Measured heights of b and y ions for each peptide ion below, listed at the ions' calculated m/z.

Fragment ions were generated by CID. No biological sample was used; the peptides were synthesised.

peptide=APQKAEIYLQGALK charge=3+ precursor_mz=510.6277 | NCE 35
169.097 4 b2
260.197 6 y2
297.156 2 b3
313.169 6 b6^2
315.203 19 y6^2
331.234 2 y3
369.711 43 b7^2
388.255 51 y4
396.734 42 y7^2
425.251 6 b4
451.243 42 b8^2
453.276 9 y8^2
496.288 9 b5
516.314 36 y5
517.798 13 y9^2
553.316 4 y10^2
571.814 17 b10^2
600.325 6 b11^2
617.364 15 y11^2
625.330 25 b6
629.398 100 y6
635.843 13 b12^2
681.393 55 y12^2
692.385 17 b13^2
729.919 28 y13^2
738.414 47 b7
792.461 60 y7
901.478 23 b8
905.545 4 y8
1014.562 4 b9

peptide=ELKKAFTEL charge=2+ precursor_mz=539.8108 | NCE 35
243.134 26 b2
261.145 5 y2
362.192 10 y3
371.229 1 b3
409.742 7 b7^2
418.747 17 y7^2
474.263 50 b8^2
475.289 100 y8^2
499.324 5 b4
509.261 7 y4
570.361 4 b5
580.298 3 y5
708.393 27 y6
717.429 8 b6
818.477 10 b7
836.488 19 y7
947.520 4 b8

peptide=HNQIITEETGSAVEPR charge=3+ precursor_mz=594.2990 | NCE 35
175.119 3 y1
252.109 3 b2
272.172 44 y2
286.164 1 y5^2
303.672 3 b5^2
329.680 3 y6^2
354.195 6 b6^2
380.168 3 b3
401.214 54 y3
408.714 7 y8^2
418.717 6 b7^2
473.235 9 y9^2
483.238 16 b8^2
493.252 9 b4
500.283 90 y4
533.762 53 b9^2
537.757 6 y10^2
562.273 51 b10^2
571.320 27 y5
588.281 49 y11^2
605.789 10 b11^2
606.336 33 b5
641.307 49 b12^2
644.823 3 y12^2
658.352 21 y6
690.841 100 b13^2
707.383 7 b6
715.373 27 y7
755.363 87 b14^2
803.889 4 b15^2
816.421 10 y8
836.426 10 b7
945.464 6 y9
965.469 10 b8
1066.516 3 b9

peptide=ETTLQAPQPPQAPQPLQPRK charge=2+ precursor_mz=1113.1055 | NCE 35
400.267 14 y3
445.229 2 b4
528.325 7 y4
573.288 2 b5
630.365 2 y11^2
641.409 1 y5
644.325 10 b6
678.891 41 y12^2
738.462 26 y6
741.378 3 b7
791.447 22 y14^2
826.965 24 y15^2
866.521 2 y7
869.436 9 b8
890.995 4 y16^2
947.536 8 y17^2
963.573 41 y8
966.489 3 b9
998.060 8 y18^2
1034.611 15 y9
1040.053 2 b19^2
1048.584 10 y19^2
1162.669 4 y10
1191.600 3 b11
1259.722 13 y11
1262.638 11 b12
1356.775 100 y12
1359.690 1 b13
1484.833 4 y13
1487.749 6 b14
1581.886 70 y14
1652.923 8 y15
1697.886 2 b16
1780.982 3 y16
1825.944 9 b17

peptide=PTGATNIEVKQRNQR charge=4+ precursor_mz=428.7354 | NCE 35
199.108 4 b2
310.186 9 y7^3
327.166 3 b4
351.194 8 y5^2
353.200 2 y8^3
390.895 10 y9^3
415.241 5 y6^2
417.220 6 y3
462.592 13 y11^3
464.775 38 y7^2
486.271 8 y12^3
505.278 100 y13^3
513.274 2 b14^3
529.297 49 y8^2
538.961 81 y14^3
542.257 63 b6
585.839 18 y9^2
642.860 11 y10^2
655.341 2 b7
693.384 7 y11^2
728.903 6 y12^2
757.413 3 y13^2
784.384 1 b8

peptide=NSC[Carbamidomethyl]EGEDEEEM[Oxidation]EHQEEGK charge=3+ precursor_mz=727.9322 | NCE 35
362.113 5 b3
462.219 2 y4
491.155 5 b4
502.211 2 y8^2
566.732 3 y9^2
631.254 7 y10^2
677.220 1 b6
695.775 10 y11^2
753.288 26 y12^2
817.810 7 y13^2
846.320 90 y14^2
856.380 1 y7
860.789 1 b14^2
910.842 70 y15^2
925.310 2 b15^2
989.831 4 b16^2
990.857 100 y16^2
1018.342 3 b17^2
1034.373 7 y17^2

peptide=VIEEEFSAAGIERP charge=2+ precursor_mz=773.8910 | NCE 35
272.172 4 y2
401.214 7 y3
471.245 1 b4
514.298 4 y4
571.320 19 y5
600.288 3 b5
642.357 14 y6
667.815 2 y12^2
713.394 6 y7
716.359 100 b13^2
724.357 1 y13^2
747.356 7 b6
800.426 8 y8
834.388 3 b7
905.425 7 b8
947.495 5 y9
976.462 14 b9
1033.484 4 b10
1076.537 2 y10
1146.568 9 b11
1205.580 2 y11
1275.610 6 b12
1334.622 2 y12
1431.711 6 b13